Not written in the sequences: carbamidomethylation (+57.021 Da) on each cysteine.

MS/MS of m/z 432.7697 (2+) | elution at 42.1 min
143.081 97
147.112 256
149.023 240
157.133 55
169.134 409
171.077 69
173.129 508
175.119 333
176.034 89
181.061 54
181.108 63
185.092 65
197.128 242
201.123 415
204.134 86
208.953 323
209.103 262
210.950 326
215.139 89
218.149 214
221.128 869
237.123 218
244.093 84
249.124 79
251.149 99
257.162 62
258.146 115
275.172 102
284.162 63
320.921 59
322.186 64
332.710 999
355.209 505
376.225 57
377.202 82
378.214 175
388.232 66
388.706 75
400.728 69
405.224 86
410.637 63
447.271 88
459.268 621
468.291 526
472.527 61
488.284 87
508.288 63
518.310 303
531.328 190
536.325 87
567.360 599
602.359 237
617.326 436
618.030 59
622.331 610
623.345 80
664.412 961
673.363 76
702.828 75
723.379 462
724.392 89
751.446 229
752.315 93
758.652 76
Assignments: y6++ = 332.710, y6 = 664.412, y5 = 567.360, y4 = 468.291, a2 = 173.129, y3 = 355.209, b2 = 201.123, int PVIHA = 518.310, y1 = 147.112, y7 = 751.446, y2 = 218.149, int PVIH = 447.271, int IHA = 322.186, int SPV = 284.162, y7++ = 376.225
Match: ISPVIHAK
Assignment confidence: confident
Runners-up: -
Modified residues: none | Precursor error: +2.3 ppm | Explained intensity: 40% | Cleavages seen: 7 of 7 | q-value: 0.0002 | From protein: Tetratricopeptide repeat protein (B9G79_02425, A0A1Z3N516) | Measured neutral mass: 863.525 Da

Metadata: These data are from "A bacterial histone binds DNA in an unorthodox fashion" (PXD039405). Conditions of this sample: organism: Bdellovibrio bacteriovorus; material: cells; extract: whole cell extract; method: Q Exactive, HCD, 120 min gradient. Protease used: trypsin. The technique used to fragment the peptides was HCD.